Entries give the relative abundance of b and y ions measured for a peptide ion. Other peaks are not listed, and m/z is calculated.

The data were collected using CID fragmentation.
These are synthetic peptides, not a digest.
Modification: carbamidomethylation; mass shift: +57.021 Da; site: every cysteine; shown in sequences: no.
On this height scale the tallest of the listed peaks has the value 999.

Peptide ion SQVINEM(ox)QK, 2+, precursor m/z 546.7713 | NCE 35
| 216.10 | 589 | <b2>
| 275.17 | 30 | <y2>
| 315.17 | 569 | <b3>
| 422.21 | 160 | <y3>
| 428.25 | 260 | <b4>
| 439.23 | 30 | <y7^2>
| 503.26 | 30 | <y8^2>
| 665.29 | 729 | <y5>
| 671.34 | 60 | <b6>
| 778.38 | 869 | <y6>
| 818.37 | 20 | <b7>
| 877.44 | 999 | <y7>
| 946.43 | 60 | <b8>

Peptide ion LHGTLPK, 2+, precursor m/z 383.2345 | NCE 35
| 147.11 | 30 | <y1>
| 244.17 | 140 | <y2>
| 251.15 | 669 | <b2>
| 308.17 | 20 | <b3>
| 326.69 | 999 | <y6^2>
| 357.25 | 20 | <y3>
| 409.22 | 30 | <b4>
| 458.30 | 20 | <y4>
| 515.32 | 999 | <y5>
| 522.30 | 160 | <b5>
| 619.36 | 60 | <b6>
| 652.38 | 80 | <y6>

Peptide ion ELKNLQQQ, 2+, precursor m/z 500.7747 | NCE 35
| 147.08 | 239 | <y1>
| 243.13 | 109 | <b2>
| 275.14 | 999 | <y2>
| 363.71 | 22 | <b6^2>
| 371.23 | 282 | <b3>
| 379.71 | 369 | <y6^2>
| 403.19 | 543 | <y3>
| 427.74 | 174 | <b7^2>
| 436.25 | 152 | <y7^2>
| 485.27 | 109 | <b4>
| 516.28 | 130 | <y4>
| 598.36 | 195 | <b5>
| 630.32 | 934 | <y5>
| 726.41 | 521 | <b6>
| 758.42 | 456 | <y6>
| 854.47 | 369 | <b7>

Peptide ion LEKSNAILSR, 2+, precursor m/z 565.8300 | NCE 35
| 175.12 | 10 | <y1>
| 243.13 | 40 | <b2>
| 262.15 | 50 | <y2>
| 371.23 | 40 | <b3>
| 375.24 | 120 | <y3>
| 444.77 | 999 | <y8^2>
| 458.26 | 50 | <b4>
| 488.32 | 110 | <y4>
| 509.29 | 150 | <y9^2>
| 559.36 | 80 | <y5>
| 643.34 | 40 | <b6>
| 673.40 | 180 | <y6>
| 756.43 | 60 | <b7>
| 760.43 | 669 | <y7>
| 869.51 | 40 | <b8>
| 888.53 | 230 | <y8>
| 956.54 | 20 | <b9>

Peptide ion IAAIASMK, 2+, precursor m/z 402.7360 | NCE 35
| 185.13 | 330 | <b2>
| 256.17 | 60 | <b3>
| 365.19 | 30 | <y3>
| 369.25 | 40 | <b4>
| 436.22 | 120 | <y4>
| 440.29 | 10 | <b5>
| 549.31 | 120 | <y5>
| 620.34 | 999 | <y6>
| 691.38 | 200 | <y7>

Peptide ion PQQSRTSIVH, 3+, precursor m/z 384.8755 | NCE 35
| 156.08 | 619 | <y1>
| 226.12 | 190 | <b2>
| 255.15 | 60 | <y2>
| 299.16 | 60 | <b5^2>
| 349.68 | 30 | <b6^2>
| 354.18 | 60 | <b3>
| 356.71 | 30 | <y6^2>
| 368.23 | 20 | <y3>
| 393.20 | 230 | <b7^2>
| 400.22 | 150 | <y7^2>
| 441.21 | 200 | <b4>
| 449.74 | 450 | <b8^2>
| 455.26 | 100 | <y4>
| 464.25 | 999 | <y8^2>
| 499.27 | 350 | <b9^2>
| 528.28 | 749 | <y9^2>
| 556.31 | 40 | <y5>
| 597.31 | 30 | <b5>
| 785.39 | 40 | <b7>
| 898.47 | 100 | <b8>

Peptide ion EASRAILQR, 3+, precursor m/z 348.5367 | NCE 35
| 175.12 | 10 | <y1>
| 208.63 | 120 | <y3^2>
| 265.18 | 10 | <y4^2>
| 303.18 | 110 | <y2>
| 416.26 | 999 | <y3>
| 422.26 | 20 | <y7^2>
| 457.78 | 10 | <y8^2>
| 529.35 | 20 | <y4>

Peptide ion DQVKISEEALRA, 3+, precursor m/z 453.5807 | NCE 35
| 215.64 | 20 | <y4^2>
| 244.09 | 190 | <b2>
| 246.16 | 50 | <y2>
| 280.16 | 30 | <y5^2>
| 336.19 | 20 | <b6^2>
| 343.16 | 60 | <b3>
| 344.68 | 40 | <y6^2>
| 359.24 | 150 | <y3>
| 388.20 | 50 | <y7^2>
| 400.71 | 90 | <b7^2>
| 430.28 | 250 | <y4>
| 444.74 | 220 | <y8^2>
| 465.23 | 50 | <b8^2>
| 471.26 | 10 | <b4>
| 500.75 | 70 | <b9^2>
| 508.79 | 140 | <y9^2>
| 557.29 | 50 | <b10^2>
| 558.32 | 999 | <y10^2>
| 559.32 | 310 | <y5>
| 584.34 | 40 | <b5>
| 635.34 | 130 | <b11^2>
| 671.37 | 30 | <b6>
| 688.36 | 40 | <y6>
| 775.39 | 10 | <y7>
| 800.41 | 30 | <b7>